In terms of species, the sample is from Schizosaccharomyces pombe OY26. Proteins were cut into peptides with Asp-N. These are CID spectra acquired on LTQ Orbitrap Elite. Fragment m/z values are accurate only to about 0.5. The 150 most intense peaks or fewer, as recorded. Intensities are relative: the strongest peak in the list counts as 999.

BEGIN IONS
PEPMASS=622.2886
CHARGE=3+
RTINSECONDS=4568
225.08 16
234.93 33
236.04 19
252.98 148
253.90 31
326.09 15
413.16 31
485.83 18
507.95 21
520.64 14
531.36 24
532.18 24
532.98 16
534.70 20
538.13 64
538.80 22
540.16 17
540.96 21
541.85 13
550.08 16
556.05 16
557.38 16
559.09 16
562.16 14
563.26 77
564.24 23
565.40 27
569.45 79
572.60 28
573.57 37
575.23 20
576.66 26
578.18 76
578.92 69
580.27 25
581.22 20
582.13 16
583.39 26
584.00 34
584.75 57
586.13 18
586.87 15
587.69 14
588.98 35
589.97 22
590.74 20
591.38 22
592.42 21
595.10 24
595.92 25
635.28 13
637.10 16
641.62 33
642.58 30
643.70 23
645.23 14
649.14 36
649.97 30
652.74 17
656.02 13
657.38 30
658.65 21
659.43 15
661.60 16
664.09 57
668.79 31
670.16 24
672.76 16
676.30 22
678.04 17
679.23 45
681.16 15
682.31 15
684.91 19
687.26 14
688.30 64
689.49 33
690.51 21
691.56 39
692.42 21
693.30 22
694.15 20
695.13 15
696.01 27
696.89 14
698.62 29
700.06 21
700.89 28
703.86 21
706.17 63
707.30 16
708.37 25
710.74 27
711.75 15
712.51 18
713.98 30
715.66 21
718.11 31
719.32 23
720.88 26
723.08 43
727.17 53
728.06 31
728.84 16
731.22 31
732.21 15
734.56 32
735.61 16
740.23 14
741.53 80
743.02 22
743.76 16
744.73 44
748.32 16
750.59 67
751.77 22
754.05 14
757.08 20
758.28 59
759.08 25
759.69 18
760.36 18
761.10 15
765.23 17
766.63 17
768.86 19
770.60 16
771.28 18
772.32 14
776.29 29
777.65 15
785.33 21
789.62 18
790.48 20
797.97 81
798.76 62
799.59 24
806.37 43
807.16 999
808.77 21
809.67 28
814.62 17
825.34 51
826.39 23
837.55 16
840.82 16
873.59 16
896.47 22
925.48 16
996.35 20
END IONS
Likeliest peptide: DHPAFTNWAHAYQGHL
Probability: 99%
Modifications: none; Error: -0.1 ppm; Intensity explained: 28%; Backbone bonds with an ion: 4 of 15; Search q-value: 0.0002; From protein: Probable RNA exonuclease C9B6.11c (SPBC9B6.11c, Q9Y7M8); Residues: 426-441; Precursor neutral mass: 1863.844 Da; Order taken from the database: D1-H2, P3-W8, A11-L16
Fragment annotation: b2 = 252.98 | y6 = 688.30 | y6 iso1 = 689.49 | y14-H2O++ = 797.97 | y14++ = 807.16 | y7 = 825.34 | y7 iso1 = 826.39 | y8 = 896.47